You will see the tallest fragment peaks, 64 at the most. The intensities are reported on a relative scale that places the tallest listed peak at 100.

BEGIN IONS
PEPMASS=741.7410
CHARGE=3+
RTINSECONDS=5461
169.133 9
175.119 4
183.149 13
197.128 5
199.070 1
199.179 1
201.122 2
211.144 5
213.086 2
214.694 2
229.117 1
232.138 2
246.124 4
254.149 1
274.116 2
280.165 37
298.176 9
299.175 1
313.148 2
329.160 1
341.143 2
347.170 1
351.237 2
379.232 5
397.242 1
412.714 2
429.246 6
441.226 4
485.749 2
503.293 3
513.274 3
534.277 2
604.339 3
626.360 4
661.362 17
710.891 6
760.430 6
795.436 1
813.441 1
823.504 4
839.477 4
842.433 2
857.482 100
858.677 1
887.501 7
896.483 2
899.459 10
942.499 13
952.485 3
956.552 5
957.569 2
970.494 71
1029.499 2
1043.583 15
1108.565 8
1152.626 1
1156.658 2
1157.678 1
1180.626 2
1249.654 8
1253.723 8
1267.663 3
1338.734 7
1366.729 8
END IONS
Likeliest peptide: RGAEVIDTGAPISVPVGTGTLGR [99%]
Error: -0.3 ppm
Explained intensity: 86%
Bond coverage: 15 of 22
Protein: ATP synthase subunit beta, chloroplastic (atpB, R9ZU48)
Protein positions: 70-92
Precursor neutral mass: 2222.201 Da
Order taken from the database: R1-V5, D7-T8, G19-L21
Ions assigned: 857.482: y(9) | 970.494: b(10) | 280.165: internal PIS-H2O | 661.362: y(7) | 1043.583: y(11) | 942.499: a(10) | 183.149: internal PI-CO | 899.459: b(9) | 298.176: internal PIS | 169.133: internal VP-CO | 1249.654: b(13)-H2O | 1366.729: b(14) | 1253.723: y(13) | 1338.734: a(14) | 429.246: y(9)++ | 760.430: y(8) | 211.144: internal PI | 956.552: y(10) | 197.128: internal VP | 175.119: y(1) | 626.360: b(6) | 441.226: b(9)-H2O++ | 839.477: y(9)-H2O | 1267.663: b(13) | 513.274: b(5) | 604.339: y(6) | 952.485: b(10)-H2O | 503.293: y(5) | 534.277: b(11)++ | 1156.658: y(12) | 485.749: b(10)++ | 1180.626: b(12) | 201.122: internal IS | 412.714: b(8)-H2O++ | 842.433: b(8) | 232.138: y(2) | 397.242: internal PISV | 254.149: internal PVG | 229.117: internal EV

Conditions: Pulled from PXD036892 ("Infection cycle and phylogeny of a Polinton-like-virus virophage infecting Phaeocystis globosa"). Experimental condition: method: Q Exactive HF. The digesting enzyme was trypsin. Fragmented using HCD.